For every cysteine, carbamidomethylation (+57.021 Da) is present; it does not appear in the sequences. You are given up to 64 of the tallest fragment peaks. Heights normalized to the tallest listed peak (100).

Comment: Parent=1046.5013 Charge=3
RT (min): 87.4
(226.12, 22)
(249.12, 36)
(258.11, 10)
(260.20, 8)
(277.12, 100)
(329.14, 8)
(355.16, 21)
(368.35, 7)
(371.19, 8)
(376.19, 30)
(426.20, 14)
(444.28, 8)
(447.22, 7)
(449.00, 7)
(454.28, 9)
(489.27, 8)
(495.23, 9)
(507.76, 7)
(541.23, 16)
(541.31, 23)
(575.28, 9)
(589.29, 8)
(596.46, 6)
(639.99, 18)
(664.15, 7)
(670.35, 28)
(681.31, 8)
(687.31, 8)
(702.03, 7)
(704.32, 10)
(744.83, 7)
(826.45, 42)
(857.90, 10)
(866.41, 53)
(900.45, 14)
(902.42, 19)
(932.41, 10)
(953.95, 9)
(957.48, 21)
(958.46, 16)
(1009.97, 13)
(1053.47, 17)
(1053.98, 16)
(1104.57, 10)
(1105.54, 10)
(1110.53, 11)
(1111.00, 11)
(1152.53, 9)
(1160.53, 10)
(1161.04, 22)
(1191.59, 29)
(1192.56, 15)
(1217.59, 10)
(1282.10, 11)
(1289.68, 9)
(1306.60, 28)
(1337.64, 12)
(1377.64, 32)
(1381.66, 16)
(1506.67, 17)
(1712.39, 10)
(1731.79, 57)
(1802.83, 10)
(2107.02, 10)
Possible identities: none found
Measured neutral mass: 3136.482 Da

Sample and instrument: Sample source (organism): Mus musculus. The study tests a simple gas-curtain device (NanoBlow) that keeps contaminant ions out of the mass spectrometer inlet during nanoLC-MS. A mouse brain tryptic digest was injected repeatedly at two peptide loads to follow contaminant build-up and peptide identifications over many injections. The sample: material: brain tryptic digest; dose: 100 ng peptide injected. The peptides result from digestion with trypsin. Instrument: Q Exactive; fragmentation: HCD.